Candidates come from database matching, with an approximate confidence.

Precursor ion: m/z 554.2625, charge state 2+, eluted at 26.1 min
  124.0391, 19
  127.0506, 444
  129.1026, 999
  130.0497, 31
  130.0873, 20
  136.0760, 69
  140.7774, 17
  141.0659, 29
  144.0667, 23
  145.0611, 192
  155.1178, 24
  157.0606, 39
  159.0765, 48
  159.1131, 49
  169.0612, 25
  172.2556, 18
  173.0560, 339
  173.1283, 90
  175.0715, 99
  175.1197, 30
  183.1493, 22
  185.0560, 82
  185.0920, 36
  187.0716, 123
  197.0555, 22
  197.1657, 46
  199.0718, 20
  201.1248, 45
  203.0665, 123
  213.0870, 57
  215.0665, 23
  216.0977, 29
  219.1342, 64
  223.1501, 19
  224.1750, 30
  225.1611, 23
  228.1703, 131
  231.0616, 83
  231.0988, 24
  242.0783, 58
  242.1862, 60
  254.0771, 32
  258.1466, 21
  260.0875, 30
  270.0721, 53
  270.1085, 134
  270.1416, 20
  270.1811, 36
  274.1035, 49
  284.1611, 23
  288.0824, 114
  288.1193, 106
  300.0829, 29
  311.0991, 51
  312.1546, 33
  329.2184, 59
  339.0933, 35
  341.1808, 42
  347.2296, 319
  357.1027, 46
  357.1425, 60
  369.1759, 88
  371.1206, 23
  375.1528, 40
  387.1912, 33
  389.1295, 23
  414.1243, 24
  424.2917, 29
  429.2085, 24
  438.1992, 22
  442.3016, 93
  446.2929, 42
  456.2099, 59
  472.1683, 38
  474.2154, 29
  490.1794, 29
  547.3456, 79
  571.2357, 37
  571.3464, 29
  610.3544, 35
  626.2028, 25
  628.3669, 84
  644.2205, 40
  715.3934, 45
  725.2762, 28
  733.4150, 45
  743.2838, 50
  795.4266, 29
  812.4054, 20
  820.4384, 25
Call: GDDSGETVKLS (99%)
Modifications: none
Molecular formula: C44H74N12O21
Monoisotopic mass: 1106.5091 Da
Cleavages seen: 7 of 10
Assigned peaks: y2 219.13, y3 347.23, y4 446.29, y5 547.35, y7 733.42, y8 820.44, b2 173.06, b3 288.08, y2-H2O 201.12, y3-H2O 329.22, y7-H2O 715.39, b3-H2O 270.07, b4-H2O 357.10, b5-H2O 414.12, b7-H2O 644.22, b8-H2O 743.28, a2 145.06, a3 260.09, int GET-H2O 270.11, int SGE 274.10, int GET 288.12, int SGET 375.15, int GETV 387.19, int DSGE 389.13, int TVKL 442.30

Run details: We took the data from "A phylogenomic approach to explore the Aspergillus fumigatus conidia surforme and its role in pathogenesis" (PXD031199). Sample conditions: material: conidial surface peptides (trypsin shaving); medium: potato dextrose agar. Proteolysis was carried out with trypsin. The data come from Q Exactive HF.